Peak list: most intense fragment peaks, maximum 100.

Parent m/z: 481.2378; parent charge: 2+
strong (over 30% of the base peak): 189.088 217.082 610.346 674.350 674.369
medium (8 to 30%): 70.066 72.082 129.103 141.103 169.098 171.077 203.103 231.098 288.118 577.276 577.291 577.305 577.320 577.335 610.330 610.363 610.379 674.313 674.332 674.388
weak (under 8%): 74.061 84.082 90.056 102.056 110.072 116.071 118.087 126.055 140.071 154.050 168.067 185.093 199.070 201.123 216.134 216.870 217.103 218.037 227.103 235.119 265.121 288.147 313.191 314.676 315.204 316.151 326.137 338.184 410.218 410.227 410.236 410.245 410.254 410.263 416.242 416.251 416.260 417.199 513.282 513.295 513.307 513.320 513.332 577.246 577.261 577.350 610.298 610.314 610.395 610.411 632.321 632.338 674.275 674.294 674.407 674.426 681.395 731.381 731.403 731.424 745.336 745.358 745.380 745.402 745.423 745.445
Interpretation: SEAPPSKM(+15.99)V (99%)
Chemical formula: C40H68N10O15S | Cleavages seen: 5 of 8 | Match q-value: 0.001 | Observed mass: 960.461 Da | Stretches of unproven order: S1-E2, P5-K7
What each peak is: imm(P) 70.07, imm(V) 72.08, imm(K-NH3) 84.08, imm(E) 102.06, y1 118.09, int(AP-CO) 141.10, int(AP) 169.10, int(PS) 185.09, a2 189.09, b2-H2O 199.07, y2-CH4SO 201.12, int(SK) 216.13, b2 217.08, y2 265.12, b3 288.12, y4-CH4SO 416.25, y5-CH4SO 513.31, y5 577.31, y6 674.35, y7-CH4SO 681.40, y7 745.40

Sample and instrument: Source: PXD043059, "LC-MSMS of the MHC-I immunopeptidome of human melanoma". The sample was obtained from Homo sapiens. Sample conditions: extract: MHC class I immunoprecipitated peptides. The samples were not digested with a protease. Mass spectrometer: orbitrap.